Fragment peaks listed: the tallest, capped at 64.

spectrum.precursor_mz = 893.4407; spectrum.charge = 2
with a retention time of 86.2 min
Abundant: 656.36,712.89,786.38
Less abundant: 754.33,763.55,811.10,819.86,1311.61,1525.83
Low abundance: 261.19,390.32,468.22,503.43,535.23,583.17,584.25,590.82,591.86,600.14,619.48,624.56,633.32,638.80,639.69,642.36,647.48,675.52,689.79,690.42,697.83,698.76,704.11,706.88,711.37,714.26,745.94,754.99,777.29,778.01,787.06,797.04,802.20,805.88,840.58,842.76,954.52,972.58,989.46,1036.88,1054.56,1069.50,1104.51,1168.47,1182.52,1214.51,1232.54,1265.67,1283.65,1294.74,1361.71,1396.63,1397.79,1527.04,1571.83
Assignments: {"261.19": "y2 +LE", "390.32": "y3 +E", "503.43": "y4 +L", "989.46": "y8", "1104.51": "y9 +D", "1232.54": "y10 +Q", "1361.71": "y11 +E", "1571.83": "y13 +PL", "786.38": "y13++", "1054.56": "b9", "1168.47": "b10 +N", "1283.65": "b11 +D", "1396.63": "b12 +L", "1525.83": "b13 +E", "763.55": "b13++", "819.86": "b14++ +L", "714.26": "y6-H2O", "972.58": "y8-NH3", "1214.51": "y10-H2O", "1265.67": "b11-H2O", "754.33": "b13-H2O++", "811.10": "b14-H2O++", "1397.79": "b12 iso1"}
ID: TIPLEQDKENDLELE
P(correct): 0.99
Other candidates: nothing close
Intensity explained: 49%; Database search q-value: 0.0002; Order not fixed by the main ion series: T1-I2, P3-L4, K8-E9

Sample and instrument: Biological source: Schizosaccharomyces pombe OY26. Experimental condition: strain: oy26; material: whole cell lysate; extract: in-gel digest with GluC. The sample was digested using Glu-C. How were the spectra acquired? On LTQ Orbitrap Elite, using CID. Fragment m/z values are accurate only to about 0.5.